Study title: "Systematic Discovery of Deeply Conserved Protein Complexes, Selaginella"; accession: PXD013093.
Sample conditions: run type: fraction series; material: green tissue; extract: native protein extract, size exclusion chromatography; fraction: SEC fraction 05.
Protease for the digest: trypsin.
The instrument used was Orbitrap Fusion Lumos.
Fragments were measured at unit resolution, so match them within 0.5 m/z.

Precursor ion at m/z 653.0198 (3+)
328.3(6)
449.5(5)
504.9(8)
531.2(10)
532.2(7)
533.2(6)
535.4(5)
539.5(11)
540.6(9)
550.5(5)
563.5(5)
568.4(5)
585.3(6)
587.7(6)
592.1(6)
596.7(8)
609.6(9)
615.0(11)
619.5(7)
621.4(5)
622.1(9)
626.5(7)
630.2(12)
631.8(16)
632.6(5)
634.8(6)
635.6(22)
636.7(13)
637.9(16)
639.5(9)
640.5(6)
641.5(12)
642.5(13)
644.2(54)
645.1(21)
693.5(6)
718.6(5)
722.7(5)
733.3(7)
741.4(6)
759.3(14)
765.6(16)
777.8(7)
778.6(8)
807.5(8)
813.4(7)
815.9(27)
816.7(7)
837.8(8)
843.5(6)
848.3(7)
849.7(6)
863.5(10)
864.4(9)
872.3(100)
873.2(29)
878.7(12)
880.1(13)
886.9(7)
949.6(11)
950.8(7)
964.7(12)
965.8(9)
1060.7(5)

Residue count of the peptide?
17 residues.

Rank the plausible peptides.
- TLLITHSNQALNDLFEK	very high, 98%

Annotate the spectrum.
328.3,b3
504.9,b9(2+)
539.5,y9(2+)
759.3,y13(2+) or b14-H2O(2+)
765.6,y6
815.9,y14(2+)
872.3,y15(2+)
878.7,y7
949.6,y8
950.8,y8+i